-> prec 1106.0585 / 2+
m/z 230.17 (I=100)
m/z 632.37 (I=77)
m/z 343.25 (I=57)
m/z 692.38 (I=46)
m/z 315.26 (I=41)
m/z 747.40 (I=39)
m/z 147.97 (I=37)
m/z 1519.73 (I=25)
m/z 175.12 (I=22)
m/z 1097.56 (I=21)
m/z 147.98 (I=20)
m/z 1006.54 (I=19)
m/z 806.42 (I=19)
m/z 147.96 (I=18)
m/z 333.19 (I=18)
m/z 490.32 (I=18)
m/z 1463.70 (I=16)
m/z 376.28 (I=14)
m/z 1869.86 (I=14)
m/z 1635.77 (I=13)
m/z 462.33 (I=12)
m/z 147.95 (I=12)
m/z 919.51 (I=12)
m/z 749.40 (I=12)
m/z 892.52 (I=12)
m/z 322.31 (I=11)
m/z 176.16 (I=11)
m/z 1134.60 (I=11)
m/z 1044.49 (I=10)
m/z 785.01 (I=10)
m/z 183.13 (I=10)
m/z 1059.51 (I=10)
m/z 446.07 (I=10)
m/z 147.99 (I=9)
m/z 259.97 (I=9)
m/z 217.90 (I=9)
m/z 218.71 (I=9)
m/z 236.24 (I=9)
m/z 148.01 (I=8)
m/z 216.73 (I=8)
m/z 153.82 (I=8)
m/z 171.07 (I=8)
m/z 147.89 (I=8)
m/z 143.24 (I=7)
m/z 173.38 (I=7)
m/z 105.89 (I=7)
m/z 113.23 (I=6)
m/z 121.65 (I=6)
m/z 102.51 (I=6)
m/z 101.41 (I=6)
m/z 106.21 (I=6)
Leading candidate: [TMT6plex]-LFSDGGLSQSQDDSIVGTR
Confidence in the match: 0.99
Calculated mass: 2210.1018 Da | Error: +0.3 ppm | Intensity explained: 59% | Bond coverage: 12 of 18 | Protein: Rap guanine nucleotide exchange factor 6 (RAPGEF6, A0A8C0SGK1) | Precursor neutral mass: 2210.102 Da | Order not fixed by the main ion series: S3-D4, S10-D12, S14-V16, G17-T18
Peak assignments:
m/z 230.17 (I=100) intact tag
m/z 632.37 (I=77) y_6
m/z 343.25 (I=57) b_1
m/z 692.38 (I=46) b_4
m/z 315.26 (I=41) a_1
m/z 747.40 (I=39) y_7
m/z 147.97 (I=37) ?
m/z 1519.73 (I=25) y_15
m/z 175.12 (I=22) y_1
m/z 1097.56 (I=21) ?
m/z 147.98 (I=20) ?
m/z 1006.54 (I=19) b_8
m/z 806.42 (I=19) b_6
m/z 147.96 (I=18) ?
m/z 333.19 (I=18) y_3
m/z 490.32 (I=18) b_2
m/z 1463.70 (I=16) ?
m/z 376.28 (I=14) ?
m/z 1869.86 (I=14) ?
m/z 1635.77 (I=13) ?
m/z 462.33 (I=12) a_2
m/z 147.95 (I=12) ?
m/z 919.51 (I=12) b_7
m/z 749.40 (I=12) b_5
m/z 892.52 (I=12) ?
m/z 322.31 (I=11) ?
m/z 176.16 (I=11) ?
m/z 1134.60 (I=11) b_9
m/z 1044.49 (I=10) ?
m/z 785.01 (I=10) ?
m/z 183.13 (I=10) ?
m/z 1059.51 (I=10) y_10-18
m/z 446.07 (I=10) ?
m/z 147.99 (I=9) ?
m/z 259.97 (I=9) ?
m/z 217.90 (I=9) ?
m/z 218.71 (I=9) ?
m/z 236.24 (I=9) ?
m/z 148.01 (I=8) ?
m/z 216.73 (I=8) ?
m/z 153.82 (I=8) ?
m/z 171.07 (I=8) ?
m/z 147.89 (I=8) ?
m/z 143.24 (I=7) ?
m/z 173.38 (I=7) ?
m/z 105.89 (I=7) ?
m/z 113.23 (I=6) ?
m/z 121.65 (I=6) ?
m/z 102.51 (I=6) ?
m/z 101.41 (I=6) ?
m/z 106.21 (I=6) ?

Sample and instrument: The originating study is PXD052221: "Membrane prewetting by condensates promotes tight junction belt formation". The sample comes from Canis lupus familiaris. Time-resolved APEX2 proximity proteomics of ZO-1 in MDCK-II cells after a calcium switch, to follow how tight junction composition changes during belt assembly. Samples are compared with the calcium-depleted state (time zero) using TMT10plex labelling. Experimental condition: strain: MDCK-II. Proteins were digested with trypsin. Measured on Orbitrap Fusion Lumos.